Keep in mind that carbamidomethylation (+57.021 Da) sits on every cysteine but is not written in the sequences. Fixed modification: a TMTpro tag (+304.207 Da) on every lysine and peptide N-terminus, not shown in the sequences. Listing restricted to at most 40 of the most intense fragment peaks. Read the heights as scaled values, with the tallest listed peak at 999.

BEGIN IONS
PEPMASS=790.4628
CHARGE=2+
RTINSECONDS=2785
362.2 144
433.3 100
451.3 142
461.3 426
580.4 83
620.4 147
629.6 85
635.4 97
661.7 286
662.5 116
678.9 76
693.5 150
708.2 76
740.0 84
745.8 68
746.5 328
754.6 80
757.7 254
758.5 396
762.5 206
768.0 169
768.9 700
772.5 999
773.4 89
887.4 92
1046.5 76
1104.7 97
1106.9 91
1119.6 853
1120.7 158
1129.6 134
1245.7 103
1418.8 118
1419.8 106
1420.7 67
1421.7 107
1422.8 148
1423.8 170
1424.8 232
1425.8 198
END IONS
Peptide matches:
1. GVPAEEIEK, very strong
Elemental formula: C58[13C]14H120N12[15N]4O22
Precursor error: -0.2 ppm
Matched intensity: 34%
Bonds covered: 7 of 8
Source protein: Retinal-specific phospholipid-transporting ATPase ABCA4 (ABCA4, P78363)
Location: 2041-2049
Organism: Homo sapiens
Measured neutral mass: 1578.911 Da
Labelled peaks: b1 (362.2), a2 or y1-H2O (433.3), y1 (451.3), b2 (461.3), y2 (580.4), b4 (629.6), y3 (693.5), b5 (758.5), b6 (887.4), y7 (1119.6), y7 M+1 (1120.7), b8 (1129.6)

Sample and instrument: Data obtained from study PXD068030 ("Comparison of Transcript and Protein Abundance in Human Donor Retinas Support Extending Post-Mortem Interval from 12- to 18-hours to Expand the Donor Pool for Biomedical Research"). The sample was obtained from Homo sapiens. Sample conditions: material: retina (macular punch inferior to fovea); mixed in multiplex: post-mortem interval 12 h and 18 h, 7 donors; fraction: high pH fraction 21% acetonitrile. enzyme=trypsin. Data were collected with CID fragmentation on Orbitrap Eclipse. Fragment m/z values are accurate only to about 0.5.